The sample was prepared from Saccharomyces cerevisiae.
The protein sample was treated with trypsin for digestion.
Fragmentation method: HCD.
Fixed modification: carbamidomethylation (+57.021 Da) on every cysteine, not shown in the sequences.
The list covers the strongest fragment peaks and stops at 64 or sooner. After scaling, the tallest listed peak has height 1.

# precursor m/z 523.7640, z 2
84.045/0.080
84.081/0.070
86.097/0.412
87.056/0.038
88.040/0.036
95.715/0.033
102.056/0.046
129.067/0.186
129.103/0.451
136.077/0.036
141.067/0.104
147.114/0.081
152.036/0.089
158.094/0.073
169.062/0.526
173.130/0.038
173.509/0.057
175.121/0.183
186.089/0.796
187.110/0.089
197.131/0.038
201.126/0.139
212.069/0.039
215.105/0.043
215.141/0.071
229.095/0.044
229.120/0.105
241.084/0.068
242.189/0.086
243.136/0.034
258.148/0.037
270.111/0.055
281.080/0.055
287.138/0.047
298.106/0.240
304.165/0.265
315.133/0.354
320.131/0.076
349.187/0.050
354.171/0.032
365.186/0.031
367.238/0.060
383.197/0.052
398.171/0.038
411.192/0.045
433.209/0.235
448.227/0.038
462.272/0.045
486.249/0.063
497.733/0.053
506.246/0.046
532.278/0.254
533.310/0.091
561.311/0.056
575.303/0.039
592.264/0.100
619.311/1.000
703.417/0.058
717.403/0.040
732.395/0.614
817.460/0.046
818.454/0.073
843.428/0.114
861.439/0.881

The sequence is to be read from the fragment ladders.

In neutral form, the 2+ precursor at m/z 523.7640 has a mass of 1045.513 Da.

The y series is read from the C-terminus and starts from water plus a proton (19.018):
y1 175.121: +156.103 = R
y2 304.165: +129.044 = E
y3 433.209: +129.044 = E
y4 532.278: +99.069 = V
y5 619.311: +87.033 = S
y6 732.395: +113.084 = L/I
y7 861.439: +129.044 = E
Subtract the last y ion from the whole peptide (MH+): 185.08 = maybe A + N, or G + Q; order not shown

Take a proton (1.007) as the start and read the b series from the N-terminus:
b2 186.089: +185.082 = maybe A + N, or G + Q; order not shown
b3 315.133: +129.044 = E

Sequence with mass gaps: (185.082 Da)ELSVEER. I and L are not distinguished.

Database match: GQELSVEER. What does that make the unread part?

The gap of 185.082 is GQ, calculated 185.080.
Peptide mass: 1045.504 Da (calculated).

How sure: confident
Labelled peaks: {"84.045": "imm. E-18", "86.097": "imm. L/I", "102.056": "imm. E", "158.094": "a2", "169.062": "b2-17", "173.130": "int LS-28", "175.121": "y1", "186.089": "b2", "187.110": "int SV", "201.126": "int LS", "215.141": "int EL-28", "229.120": "int VE", "243.136": "int EL", "287.138": "a3", "298.106": "b3-17", "304.165": "y2", "315.133": "b3", "411.192": "b4-17", "433.209": "y3", "486.249": "y8-18^2+", "532.278": "y4", "619.311": "y5", "732.395": "y6", "843.428": "y7-18", "861.439": "y7"}